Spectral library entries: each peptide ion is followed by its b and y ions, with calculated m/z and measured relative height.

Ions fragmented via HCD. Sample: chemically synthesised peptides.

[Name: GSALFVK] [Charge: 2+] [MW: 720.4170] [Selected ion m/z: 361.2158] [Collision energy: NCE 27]
#m/z	intensity	Ion
145.061	3899	b2
147.113	3799	y1
216.098	700	b3
246.181	3899	y2
253.670	400	y4 2+
289.189	300	y5 2+
329.182	200	b4
332.705	600	y6 2+
393.250	6299	y3
506.334	7798	y4
577.371	10000	y5
664.403	200	y6

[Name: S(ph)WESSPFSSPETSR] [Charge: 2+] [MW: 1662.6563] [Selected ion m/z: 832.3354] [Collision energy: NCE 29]
#m/z	intensity	Ion
175.119	200	y1
262.151	300	y2
354.085	1899	b2
363.199	400	y3
483.128	1801	b3
504.243	800	y9 2+
547.759	300	y10 2+
589.294	2500	y5
655.797	200	y12 2+
676.326	1500	y6
763.358	1600	y7
910.427	600	y8
1007.479	10000	y9
1094.511	2800	y10
1181.543	4700	y11
1310.586	1100	y12

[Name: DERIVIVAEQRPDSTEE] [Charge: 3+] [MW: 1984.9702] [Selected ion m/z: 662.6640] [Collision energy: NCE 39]
#m/z	intensity	Ion
148.060	10000	y1
245.077	2200	b2
401.178	1801	b3
514.262	1000	b4
613.330	3201	b5
655.365	1400	b11 2+
703.891	1600	b12 2+
726.414	3101	b6
761.405	2700	b13 2+
804.921	400	b14 2+
825.483	1100	b7
855.444	500	b15 2+
896.520	1000	b8
961.422	400	y8
1025.563	900	b9
1161.502	500	y10

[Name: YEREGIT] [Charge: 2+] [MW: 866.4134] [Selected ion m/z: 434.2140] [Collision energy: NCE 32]
#m/z	intensity	Ion
120.066	7598	y1
293.113	600	b2
318.143	600	b5 2+
449.214	1000	b3
575.315	2500	y5
578.257	600	b4
635.278	10000	b5
704.357	3101	y6
748.362	4700	b6

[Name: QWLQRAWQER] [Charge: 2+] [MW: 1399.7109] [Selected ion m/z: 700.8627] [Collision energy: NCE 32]
#m/z	intensity	Ion
175.119	10000	y1
304.162	1200	y2
315.145	2700	b2
428.229	1300	b3
432.220	1600	y3
487.252	400	y7 2+
543.794	700	y8 2+
613.807	200	b9 2+
618.299	2800	y4
636.833	500	y9 2+
689.337	4600	y5
712.389	1300	b5
783.426	1000	b6
969.505	1600	b7
1097.564	900	b8
1226.607	4299	b9

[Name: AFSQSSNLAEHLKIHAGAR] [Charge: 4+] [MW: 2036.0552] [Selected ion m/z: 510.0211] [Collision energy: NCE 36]
#m/z	intensity	Ion
175.119	4500	y1
219.113	7373	b2
303.178	3250	y3
374.215	5874	y4
433.272	1000	y8 2+
501.801	5498	y9 2+
511.274	8877	y5
566.323	3501	y10 2+
601.841	10000	y11 2+
624.358	8501	y6
658.383	3250	y12 2+
715.405	1875	y13 2+
752.453	9248	y7
758.921	5000	y14 2+
802.437	8252	y15 2+
865.537	4875	y8
1002.596	1750	y9
1131.638	1500	y10
1202.675	1750	y11

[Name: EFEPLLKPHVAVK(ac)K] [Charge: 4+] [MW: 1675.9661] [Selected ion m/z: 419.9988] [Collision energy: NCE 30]
#m/z	intensity	Ion
147.113	1700	y1
277.118	500	b2
293.700	200	y5 2+
317.218	2400	y2
362.229	1000	y6 2+
392.261	600	y10 3+
410.756	4299	y7 2+
416.287	2000	y3
424.611	10000	y11 3+
474.803	3401	y8 2+
487.324	4700	y4
531.345	3401	y9 2+
586.392	2000	y5
587.887	3899	y10 2+
636.414	1200	y11 2+
723.451	700	y6
820.504	3501	y7
948.599	100	y8

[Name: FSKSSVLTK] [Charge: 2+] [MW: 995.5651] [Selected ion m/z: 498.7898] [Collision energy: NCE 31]
#m/z	intensity	Ion
147.113	3301	y1
235.108	1700	b2
248.160	3899	y2
361.245	1400	y3
363.203	300	b3
381.740	3601	y7 2+
425.256	5000	y8 2+
450.235	600	b4
460.313	300	y4
537.267	200	b5
547.345	1700	y5
634.377	10000	y6
636.335	1300	b6
749.419	1000	b7
762.472	5200	y7
849.504	4299	y8

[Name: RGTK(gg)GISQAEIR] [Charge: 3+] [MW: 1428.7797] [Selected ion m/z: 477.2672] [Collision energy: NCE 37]
#m/z	intensity	Ion
158.092	800	b3 2+
175.119	3701	y1
214.130	300	b2
279.161	1000	b4 2+
288.203	7700	y2
307.672	500	b5 2+
315.178	1200	b3
364.214	200	b6 2+
407.730	300	b7 2+
417.246	2500	y3
488.283	7998	y4
557.315	2600	b4
558.312	600	y9 2+
614.337	3401	b5
616.341	3701	y5
703.373	10000	y6
727.421	800	b6
814.453	300	b7
816.457	500	y7
873.479	700	y8

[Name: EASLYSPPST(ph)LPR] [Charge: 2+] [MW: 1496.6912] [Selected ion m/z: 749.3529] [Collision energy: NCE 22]
#m/z	intensity	Ion
201.087	200	b2
272.172	1700	y2
288.119	700	b3
385.256	300	y3
401.203	1200	b4
424.207	500	y7 2+
564.266	2400	b5
649.313	600	y11 2+
651.298	3101	b6
653.302	500	y5
847.407	10000	y7
934.439	6602	y8
1097.503	2600	y9

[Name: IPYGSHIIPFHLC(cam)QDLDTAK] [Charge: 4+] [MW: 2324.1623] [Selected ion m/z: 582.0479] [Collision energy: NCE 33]
#m/z	intensity	Ion
147.113	3501	y1
211.144	1300	b2
218.150	1500	y2
319.198	3999	y3
328.164	3000	b6 2+
384.706	1899	b7 2+
434.225	900	y4
475.716	200	y8 2+
482.234	200	y12 3+
532.258	300	y9 2+
547.309	2400	y5
600.788	4099	y10 2+
603.310	1300	y15 3+
631.838	700	b11 2+
651.328	2100	y17 3+
655.320	6099	b6
662.336	1200	y6
674.322	1000	y11 2+
703.347	300	b18 3+
705.682	4500	y18 3+
722.848	10000	y12 2+
738.033	7002	y19 3+
768.404	4600	b7
779.390	4199	y13 2+
790.394	1400	y7
835.932	1000	y14 2+
889.938	700	b15 2+
904.462	800	y15 2+
947.978	1899	y16 2+
950.425	5098	y8
976.488	1000	y17 2+
1058.020	600	y18 2+
1063.509	3799	y9
1200.568	1000	y10
1347.636	200	y11
1444.689	1700	y12